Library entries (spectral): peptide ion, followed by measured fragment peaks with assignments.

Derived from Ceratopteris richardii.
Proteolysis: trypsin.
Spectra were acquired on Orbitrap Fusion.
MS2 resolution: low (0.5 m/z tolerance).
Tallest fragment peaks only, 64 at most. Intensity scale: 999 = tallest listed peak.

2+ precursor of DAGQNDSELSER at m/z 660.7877
254.1 100
286.1 133 y2-H2O
288.2 163
313.3 121
314.2 191
372.2 148 b4
382.3 280
383.1 241
391.1 539 y3
398.3 170
399.2 273
401.2 292
415.3 99
419.3 159
426.3 95
427.3 162
428.4 121
460.4 167
469.2 124 b5-NH3
486.3 247 b5 or y4-H2O
495.2 130
496.4 217
504.2 237 y4
509.8 156
514.3 243
521.8 105
530.5 106
532.3 106
539.6 186
545.1 110
559.2 474
564.9 95
565.9 107
567.6 611 y10(2+)
568.3 449
575.1 240
601.2 138 b6
603.5 134
611.3 145
633.3 285 y5
636.3 128
639.0 117
642.3 999
643.3 747
644.3 142
651.8 990 parent-H2O(2+)
652.7 213
710.3 98
720.3 532 y6
782.3 113
799.3 93
817.4 188 b8 or y7-H2O
835.3 252 y7
836.3 156 y7 isotope
847.4 108
912.3 185 b9-H2O
913.3 134
930.3 345 b9
931.4 117
949.4 959 y8
950.4 397 y8 isotope
1092.6 160
1146.5 132 b11
1216.9 96
Estimated probability: 99%

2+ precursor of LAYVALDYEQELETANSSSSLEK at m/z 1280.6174
476.3 93 y4
650.4 99 y6
737.4 126 y7
746.5 109 b7
851.4 477 y8
852.4 212 y8 isotope
922.5 512 y9
923.4 240 y9 isotope
1005.5 91
1006.6 112
1023.5 999 y10
1024.4 393 y10 isotope
1025.4 130
1038.5 134 b9
1106.7 128
1152.5 704 y11
1153.5 317 y11 isotope
1182.3 93
1247.6 120 y12-H2O
1249.7 92
1262.9 246
1265.5 354 y12
1266.6 237 y12 isotope
1295.5 203 b11
1296.6 152 b11 isotope
1394.5 197 y13
1395.6 121 y13 isotope
1408.6 369 b12
1409.7 248 b12 isotope
1410.7 112
1505.7 112 y14-NH3
1509.9 189
1522.7 340 y14
1523.7 259 y14 isotope
1537.7 473 b13
1538.6 344 b13 isotope
1562.4 115
1590.7 109
1591.3 390
1619.8 147
1620.9 203 b14-H2O
1621.6 102 b14-NH3
1627.9 261
1634.9 145
1638.7 129 b14
1639.7 132 b14 isotope
1651.7 292 y15
1652.7 201 y15 isotope
1691.7 163 b15-H2O
1692.6 208
1700.6 207
1701.4 342
1709.6 255 b15
1710.7 235 b15 isotope
1814.9 127 y16
1815.7 179
1816.7 93
1823.7 97 b16
1824.8 93 b16 isotope
1911.8 113 y17-H2O
1912.8 129 y17-H2O isotope
1929.8 218 y17
1930.8 193 y17 isotope
1931.8 98
Estimated probability: 99%